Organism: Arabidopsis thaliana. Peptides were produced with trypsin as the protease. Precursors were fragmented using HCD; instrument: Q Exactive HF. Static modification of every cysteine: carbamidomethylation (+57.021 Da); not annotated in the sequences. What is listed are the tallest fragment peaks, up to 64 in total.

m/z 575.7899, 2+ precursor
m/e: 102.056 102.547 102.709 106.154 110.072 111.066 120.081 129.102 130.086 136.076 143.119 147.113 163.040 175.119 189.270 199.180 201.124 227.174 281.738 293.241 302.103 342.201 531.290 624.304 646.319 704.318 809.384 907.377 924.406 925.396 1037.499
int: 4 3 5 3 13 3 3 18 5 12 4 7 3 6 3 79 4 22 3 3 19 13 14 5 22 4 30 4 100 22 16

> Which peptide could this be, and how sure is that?
LLDYDENIR
Assignment confidence: 99%

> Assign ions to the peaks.
175.119 = y1 +R | 531.290 = y4 +ENI | 646.319 = y5 +D | 809.384 = y6 +Y | 924.406 = y7 +D | 1037.499 = y8 +L | 227.174 = b2 +LL | 342.201 = b3 +D | 907.377 = y7-NH3 | 199.180 = a2 | 102.056 = imm E | 136.076 = imm Y

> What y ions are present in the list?
y1, y4, y5, y6, y7 and y8.

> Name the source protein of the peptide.
Sister chromatid cohesion protein PDS5 homolog A (PDS5A, B6EUB3), residues 354 to 362; it is shared, with other genes numbering 4.